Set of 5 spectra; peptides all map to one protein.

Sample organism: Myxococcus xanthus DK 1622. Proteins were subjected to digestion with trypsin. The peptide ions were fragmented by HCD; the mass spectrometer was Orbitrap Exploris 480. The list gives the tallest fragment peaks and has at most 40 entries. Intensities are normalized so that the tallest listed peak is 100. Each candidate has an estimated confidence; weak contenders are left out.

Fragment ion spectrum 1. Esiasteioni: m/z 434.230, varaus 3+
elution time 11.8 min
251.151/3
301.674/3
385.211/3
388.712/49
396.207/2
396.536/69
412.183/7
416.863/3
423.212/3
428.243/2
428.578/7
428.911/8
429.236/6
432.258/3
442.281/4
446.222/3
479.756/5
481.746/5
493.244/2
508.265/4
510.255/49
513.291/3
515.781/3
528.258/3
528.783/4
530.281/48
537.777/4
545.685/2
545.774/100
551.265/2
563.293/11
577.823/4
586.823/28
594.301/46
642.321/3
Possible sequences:
  LPAGADGRPAGYR - 99%
What each peak is: 388.712 = y7++, 396.536 = y12+++, 412.183 = int(PAGAD), 446.222 = y8++, 481.746 = y9++, 510.255 = y10++, 545.774 = y11++, 563.293 = y5, 594.301 = y12++

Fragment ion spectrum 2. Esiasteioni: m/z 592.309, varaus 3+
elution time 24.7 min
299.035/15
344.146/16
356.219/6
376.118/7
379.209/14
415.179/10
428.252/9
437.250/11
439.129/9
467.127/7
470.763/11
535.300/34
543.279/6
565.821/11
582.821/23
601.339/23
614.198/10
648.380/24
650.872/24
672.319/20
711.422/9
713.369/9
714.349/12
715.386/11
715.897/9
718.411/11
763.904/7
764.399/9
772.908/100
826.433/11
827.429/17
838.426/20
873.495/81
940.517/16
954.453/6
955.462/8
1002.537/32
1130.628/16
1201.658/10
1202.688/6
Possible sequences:
  VMN[+0.9840]EVAKEPQLGVFGR - 98%
What each peak is: 344.146 = int(N[+0.9840]EV), 376.118 = int(MN[+0.9840]E), 379.209 = y3, 428.252 = int(EVAK), 437.250 = y8++, 535.300 = y5, 565.821 = y10++, 601.339 = y11++, 648.380 = y6, 650.872 = y12++, 715.386 = y13++, 763.904 = y14-H2O++, 764.399 = y14-NH3++, 772.908 = y14++, 838.426 = y15++, 873.495 = y8, 1002.537 = y9, 1130.628 = y10, 1201.658 = y11

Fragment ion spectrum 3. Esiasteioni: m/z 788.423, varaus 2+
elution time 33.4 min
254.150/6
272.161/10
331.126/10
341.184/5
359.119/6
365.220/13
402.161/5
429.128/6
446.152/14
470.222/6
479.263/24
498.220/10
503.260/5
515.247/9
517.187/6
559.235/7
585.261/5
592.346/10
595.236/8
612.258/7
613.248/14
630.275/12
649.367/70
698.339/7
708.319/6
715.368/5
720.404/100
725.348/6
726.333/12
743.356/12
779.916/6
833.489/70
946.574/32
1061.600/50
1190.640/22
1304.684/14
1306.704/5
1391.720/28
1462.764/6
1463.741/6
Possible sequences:
  LASNEDLLAGLNFAK - 99%
What each peak is: 254.150 = b3-H2O, 272.161 = b3, 331.126 = int(SNE), 359.119 = int(NED), 365.220 = y3, 402.161 = int(ASNE), 446.152 = int(SNED), 479.263 = y4, 498.220 = b5-NH3, 515.247 = b5, 592.346 = y5, 612.258 = b6-H2O, 613.248 = b6-NH3, 630.275 = b6, 649.367 = y6, 715.368 = a7, 720.404 = y7, 725.348 = b7-H2O, 726.333 = b7-NH3, 743.356 = b7, 779.916 = precursor-NH3++, 833.489 = y8, 946.574 = y9, 1061.600 = y10, 1190.640 = y11, 1304.684 = y12, 1391.720 = y13, 1462.764 = y14

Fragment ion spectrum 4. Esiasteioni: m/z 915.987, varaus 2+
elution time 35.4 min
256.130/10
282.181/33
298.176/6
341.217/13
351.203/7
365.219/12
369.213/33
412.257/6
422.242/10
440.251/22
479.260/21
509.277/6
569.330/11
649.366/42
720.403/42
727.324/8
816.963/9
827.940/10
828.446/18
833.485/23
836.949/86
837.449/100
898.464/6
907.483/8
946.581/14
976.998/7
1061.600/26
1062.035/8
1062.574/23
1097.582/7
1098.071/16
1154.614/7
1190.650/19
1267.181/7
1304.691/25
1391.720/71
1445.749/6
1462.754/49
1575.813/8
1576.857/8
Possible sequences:
  ASPLASNEDLLAGLNFAK - 99%
What each peak is: 256.130 = b3, 282.181 = int(PLA), 298.176 = int(SPL), 341.217 = a4, 351.203 = b4-H2O, 365.219 = y3, 369.213 = b4, 412.257 = a5, 422.242 = b5-H2O, 440.251 = b5, 479.260 = y4, 509.277 = b6-H2O, 649.366 = y6, 720.403 = y7, 827.940 = y16-H2O++, 828.446 = y16-H2O++ isotope, 833.485 = y8, 836.949 = y16++, 837.449 = y16++ isotope, 946.581 = y9, 1061.600 = y10, 1190.650 = y11, 1304.691 = y12, 1391.720 = y13, 1462.754 = y14

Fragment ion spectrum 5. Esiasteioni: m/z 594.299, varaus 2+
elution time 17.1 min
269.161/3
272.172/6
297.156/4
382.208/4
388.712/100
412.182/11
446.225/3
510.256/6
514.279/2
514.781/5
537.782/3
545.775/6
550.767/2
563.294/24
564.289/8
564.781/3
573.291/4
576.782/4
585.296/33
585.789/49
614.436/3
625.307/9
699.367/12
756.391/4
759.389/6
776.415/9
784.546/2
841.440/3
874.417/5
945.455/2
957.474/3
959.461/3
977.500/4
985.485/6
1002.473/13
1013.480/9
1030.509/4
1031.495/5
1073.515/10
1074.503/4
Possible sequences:
  PAGADGRPAGYR - 99%
What each peak is: 269.161 = a4, 297.156 = b4, 388.712 = y7++, 412.182 = b5, 446.225 = y8++, 510.256 = y10++, 545.775 = y11++, 563.294 = y5, 585.296 = precursor-H2O++, 585.789 = precursor-NH3++, 625.307 = b7, 759.389 = y7-NH3, 776.415 = y7, 874.417 = y8-NH3, 945.455 = y9-NH3, 985.485 = a11, 1002.473 = y10-NH3, 1013.480 = b11, 1073.515 = y11-NH3

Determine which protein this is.
NADH dehydrogenase I, G subunit (MXAN_2728, Q1D8S8).

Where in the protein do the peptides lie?
VMNEVAKEPQLGVFGR (145-160), ASPLASNEDLLAGLNFAK (307-324), LASNEDLLAGLNFAK (310-324), LPAGADGRPAGYR (519-531), PAGADGRPAGYR (520-531).

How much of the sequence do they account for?
47 of 541 residues covered (9%).